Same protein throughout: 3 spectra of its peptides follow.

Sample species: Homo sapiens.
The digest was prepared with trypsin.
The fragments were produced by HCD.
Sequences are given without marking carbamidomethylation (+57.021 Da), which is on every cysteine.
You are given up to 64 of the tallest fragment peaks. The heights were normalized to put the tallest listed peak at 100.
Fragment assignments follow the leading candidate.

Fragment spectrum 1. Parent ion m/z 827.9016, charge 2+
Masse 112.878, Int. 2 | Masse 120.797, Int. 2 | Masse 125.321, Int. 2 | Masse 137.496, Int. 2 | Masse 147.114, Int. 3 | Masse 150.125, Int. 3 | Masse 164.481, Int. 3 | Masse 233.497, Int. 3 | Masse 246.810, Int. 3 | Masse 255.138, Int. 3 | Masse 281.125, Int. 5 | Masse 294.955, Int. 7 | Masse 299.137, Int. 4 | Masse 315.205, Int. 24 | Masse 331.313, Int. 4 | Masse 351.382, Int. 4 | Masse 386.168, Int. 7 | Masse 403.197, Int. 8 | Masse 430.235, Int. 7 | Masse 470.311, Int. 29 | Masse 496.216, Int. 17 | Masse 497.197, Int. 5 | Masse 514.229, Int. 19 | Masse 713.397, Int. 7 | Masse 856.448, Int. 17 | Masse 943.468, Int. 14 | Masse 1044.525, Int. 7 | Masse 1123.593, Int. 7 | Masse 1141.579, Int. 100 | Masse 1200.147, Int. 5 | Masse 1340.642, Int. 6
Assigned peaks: 147.11 y1, 315.21 y3, 430.24 y4, 856.45 y8, 943.47 y9, 1044.53 y10, 1141.58 y11, 299.14 b3, 386.17 b4, 514.23 b5, 281.13 b3-H2O, 496.22 b5-H2O, 497.20 b5-NH3
Best hit: PSNSQPTSPSLEDPAK (firm)

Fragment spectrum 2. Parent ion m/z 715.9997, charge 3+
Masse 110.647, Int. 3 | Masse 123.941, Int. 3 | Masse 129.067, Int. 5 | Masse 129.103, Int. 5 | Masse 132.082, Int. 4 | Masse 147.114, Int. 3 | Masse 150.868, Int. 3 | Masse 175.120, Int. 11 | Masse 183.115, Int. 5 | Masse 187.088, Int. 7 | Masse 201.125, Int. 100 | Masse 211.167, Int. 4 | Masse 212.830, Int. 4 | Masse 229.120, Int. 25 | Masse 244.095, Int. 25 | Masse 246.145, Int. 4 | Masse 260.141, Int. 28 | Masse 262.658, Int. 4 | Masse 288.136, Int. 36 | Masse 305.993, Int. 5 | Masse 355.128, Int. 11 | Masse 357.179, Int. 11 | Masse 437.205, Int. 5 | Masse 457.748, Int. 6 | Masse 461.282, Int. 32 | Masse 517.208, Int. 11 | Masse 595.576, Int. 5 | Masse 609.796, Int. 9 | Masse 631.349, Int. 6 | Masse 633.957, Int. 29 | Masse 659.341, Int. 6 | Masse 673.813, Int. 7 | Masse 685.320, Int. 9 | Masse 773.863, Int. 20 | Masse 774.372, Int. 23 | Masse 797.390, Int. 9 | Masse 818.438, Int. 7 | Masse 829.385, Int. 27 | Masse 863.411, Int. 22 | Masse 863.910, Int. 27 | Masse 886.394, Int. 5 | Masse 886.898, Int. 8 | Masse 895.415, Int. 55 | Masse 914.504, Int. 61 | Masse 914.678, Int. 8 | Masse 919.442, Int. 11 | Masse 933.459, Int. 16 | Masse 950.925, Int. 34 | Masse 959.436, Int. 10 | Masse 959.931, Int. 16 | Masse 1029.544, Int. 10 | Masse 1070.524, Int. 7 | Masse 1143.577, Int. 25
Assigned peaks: 175.12 y1, 461.28 y4, 818.44 y7, 933.46 y8, 1070.52 y9, 673.81 y11^2+, 773.86 y13^2+, 895.42 y15^2+, 959.44 y16^2+, 229.12 b2, 357.18 b3, 829.39 y14-NH3^2+, 863.41 y15-CH4SO^2+, 886.39 y15-H2O^2+, 886.90 y15-NH3^2+, 950.93 y16-NH3^2+, 201.13 a2, 244.10 internal-QD, 774.37 y13^2+ isotope, 863.91 y15-CH4SO^2+ isotope, 959.93 y16^2+ isotope
Best hit: DLQDQLSEM[+15.9949]HDELDSAKR (firm)

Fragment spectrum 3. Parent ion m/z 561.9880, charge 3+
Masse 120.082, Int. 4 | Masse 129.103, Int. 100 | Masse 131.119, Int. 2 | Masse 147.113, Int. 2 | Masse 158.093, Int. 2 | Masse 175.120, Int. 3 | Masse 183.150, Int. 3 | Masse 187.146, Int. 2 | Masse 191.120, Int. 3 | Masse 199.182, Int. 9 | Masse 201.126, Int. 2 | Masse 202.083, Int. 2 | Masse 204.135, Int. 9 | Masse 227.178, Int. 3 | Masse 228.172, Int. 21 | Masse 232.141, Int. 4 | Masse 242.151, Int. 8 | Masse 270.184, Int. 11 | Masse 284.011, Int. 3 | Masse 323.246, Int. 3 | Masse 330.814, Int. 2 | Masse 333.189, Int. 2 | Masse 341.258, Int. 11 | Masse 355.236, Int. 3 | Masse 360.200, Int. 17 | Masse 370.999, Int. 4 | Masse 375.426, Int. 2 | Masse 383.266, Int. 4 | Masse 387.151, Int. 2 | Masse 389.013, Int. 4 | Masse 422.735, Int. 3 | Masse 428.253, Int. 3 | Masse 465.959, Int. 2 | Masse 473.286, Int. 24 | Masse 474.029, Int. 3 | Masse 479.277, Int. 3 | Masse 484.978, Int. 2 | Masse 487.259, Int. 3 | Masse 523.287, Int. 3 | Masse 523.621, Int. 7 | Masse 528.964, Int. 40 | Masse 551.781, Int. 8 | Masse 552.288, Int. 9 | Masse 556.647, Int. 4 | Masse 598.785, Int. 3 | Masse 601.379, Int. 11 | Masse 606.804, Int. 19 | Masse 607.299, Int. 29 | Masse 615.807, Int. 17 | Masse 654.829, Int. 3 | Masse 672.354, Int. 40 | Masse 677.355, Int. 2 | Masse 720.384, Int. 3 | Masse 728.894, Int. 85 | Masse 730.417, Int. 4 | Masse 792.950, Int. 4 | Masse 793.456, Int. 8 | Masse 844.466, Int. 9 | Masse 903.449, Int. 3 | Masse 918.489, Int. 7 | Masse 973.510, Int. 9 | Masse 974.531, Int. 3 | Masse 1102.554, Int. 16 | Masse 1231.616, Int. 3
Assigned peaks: 175.12 y1, 232.14 y2, 360.20 y3, 473.29 y4, 601.38 y5, 730.42 y6, 844.47 y7, 422.74 y7^2+, 973.51 y8, 487.26 y8^2+, 1102.55 y9, 551.78 y9^2+, 615.81 y10^2+, 672.35 y11^2+, 728.89 y12^2+, 792.95 y13^2+, 528.96 y13^3+, 228.17 b2, 341.26 b3, 158.09 y1-NH3, 606.80 y10-H2O^2+, 607.30 y10-NH3^2+, 720.38 y12-NH3^2+, 323.25 b3-H2O, 199.18 internal-LL-CO, 227.18 internal-LL, 242.15 internal-LQ, 355.24 internal-LLQ, 387.15 internal-QEE, 552.29 y9^2+ isotope
Best hit: VKLLQEENEKLQGR (firm)

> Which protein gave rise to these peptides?
Cingulin-like protein 1 (CGNL1, Q0VF96).

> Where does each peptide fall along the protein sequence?
PSNSQPTSPSLEDPAK (195-210), DLQDQLSEMHDELDSAKR (702-719), VKLLQEENEKLQGR (824-837).

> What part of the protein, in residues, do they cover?
4% coverage, from 48 of 1302 residues.